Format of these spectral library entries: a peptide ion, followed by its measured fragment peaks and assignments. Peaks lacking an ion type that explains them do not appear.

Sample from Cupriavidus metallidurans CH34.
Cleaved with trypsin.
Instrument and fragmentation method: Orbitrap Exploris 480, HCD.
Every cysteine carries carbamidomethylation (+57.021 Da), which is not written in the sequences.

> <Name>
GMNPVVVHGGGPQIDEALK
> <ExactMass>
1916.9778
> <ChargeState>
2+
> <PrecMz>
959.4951
picco 161.074: 172 = a2
picco 189.068: 159 = b2
picco 197.128: 339 = internal PV
picco 260.196: 207 = y2
picco 296.197: 399 = internal PVV
picco 303.112: 547 = b3
picco 331.231: 163 = y3
picco 400.166: 354 = b4
picco 460.279: 242 = y4
picco 499.233: 162 = b5
picco 575.306: 210 = y5
picco 581.274: 181 = b6-NH3
picco 598.304: 180 = b6
picco 611.319: 293 = y12(2+)
picco 834.438: 176 = b8
picco 1027.544: 397 = y10
picco 1084.565: 952 = y11
picco 1221.623: 1000 = y12
picco 1320.688: 526 = y13
picco 1419.769: 314 = y14
END
Match probability: 0.99

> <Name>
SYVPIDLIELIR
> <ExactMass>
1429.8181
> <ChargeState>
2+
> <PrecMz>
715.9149
picco 169.134: 51 = internal VP-CO
picco 175.119: 201 = y1
picco 183.149: 467 = internal PI-CO
picco 197.130: 59 = internal VP
picco 201.124: 69 = internal ID-CO
picco 211.145: 115 = internal PI
picco 223.108: 1000 = a2
picco 227.174: 58 = internal LI
picco 229.118: 106 = internal ID
picco 251.102: 669 = b2
picco 326.172: 201 = internal PID
picco 401.286: 59 = y3
picco 439.257: 99 = internal PIDL
picco 530.330: 68 = y4
picco 541.339: 76 = y9(2+)
picco 643.415: 162 = y5
picco 756.504: 226 = y6
picco 871.523: 512 = y7
picco 984.609: 156 = y8
picco 1081.665: 903 = y9
picco 1180.716: 54 = y10
END
Match probability: 0.99

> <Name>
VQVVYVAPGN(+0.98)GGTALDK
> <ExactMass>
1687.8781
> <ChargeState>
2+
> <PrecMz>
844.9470
picco 200.140: 119 = a2
picco 211.107: 97 = b2-NH3
picco 228.134: 1000 = b2
picco 327.202: 484 = b3
picco 362.208: 172 = internal VVY
picco 426.272: 97 = b4
picco 446.262: 93 = y4
picco 490.269: 122 = internal QVVY
picco 661.349: 216 = y7
picco 912.433: 93 = y10-H2O
picco 930.464: 586 = y10
picco 983.476: 87 = y11-H2O
picco 1001.481: 308 = y11
picco 1100.569: 150 = y12
END
Match probability: 0.95